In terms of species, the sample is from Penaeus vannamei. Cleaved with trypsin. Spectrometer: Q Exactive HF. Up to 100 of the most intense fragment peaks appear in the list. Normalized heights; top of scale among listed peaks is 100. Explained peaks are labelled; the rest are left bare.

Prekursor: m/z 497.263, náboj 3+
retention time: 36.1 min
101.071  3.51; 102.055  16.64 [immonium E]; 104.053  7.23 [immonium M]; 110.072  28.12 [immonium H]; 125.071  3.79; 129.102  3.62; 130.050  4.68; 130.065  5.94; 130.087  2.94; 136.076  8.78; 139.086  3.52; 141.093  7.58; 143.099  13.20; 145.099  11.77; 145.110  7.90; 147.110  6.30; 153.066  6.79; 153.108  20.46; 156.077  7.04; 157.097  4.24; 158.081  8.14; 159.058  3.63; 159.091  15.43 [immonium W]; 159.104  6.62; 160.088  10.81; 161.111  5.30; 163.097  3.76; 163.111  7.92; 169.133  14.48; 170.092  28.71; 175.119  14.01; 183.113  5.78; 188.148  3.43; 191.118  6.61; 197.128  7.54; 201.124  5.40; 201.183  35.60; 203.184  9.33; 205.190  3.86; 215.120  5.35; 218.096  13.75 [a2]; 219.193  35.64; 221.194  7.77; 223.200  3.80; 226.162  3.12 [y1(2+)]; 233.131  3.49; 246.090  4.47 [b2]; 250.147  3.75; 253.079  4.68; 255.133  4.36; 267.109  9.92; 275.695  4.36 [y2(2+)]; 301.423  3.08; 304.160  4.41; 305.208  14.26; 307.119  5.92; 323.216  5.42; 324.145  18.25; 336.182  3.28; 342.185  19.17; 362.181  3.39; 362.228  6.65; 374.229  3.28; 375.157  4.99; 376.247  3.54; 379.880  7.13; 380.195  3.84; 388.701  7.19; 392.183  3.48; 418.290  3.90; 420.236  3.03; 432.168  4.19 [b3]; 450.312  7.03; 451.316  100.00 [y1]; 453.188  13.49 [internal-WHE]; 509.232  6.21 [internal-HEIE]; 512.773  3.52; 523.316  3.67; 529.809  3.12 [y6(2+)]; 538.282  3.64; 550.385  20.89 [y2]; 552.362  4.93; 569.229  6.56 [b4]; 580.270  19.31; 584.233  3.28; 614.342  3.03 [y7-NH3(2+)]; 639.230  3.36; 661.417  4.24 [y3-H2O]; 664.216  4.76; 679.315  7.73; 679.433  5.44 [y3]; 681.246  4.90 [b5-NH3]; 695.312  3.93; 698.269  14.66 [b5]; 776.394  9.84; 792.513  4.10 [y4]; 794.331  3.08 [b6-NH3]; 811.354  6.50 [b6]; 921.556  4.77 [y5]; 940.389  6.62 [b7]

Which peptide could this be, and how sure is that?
{"NMWHEIEVK(+304.21)": 0.99}

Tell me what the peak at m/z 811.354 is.
m/z: 811.354 | Ion: b6 | Description: the first 6 residues (NMWHEI), charge 1+

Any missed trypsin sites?
Missed sites: 0.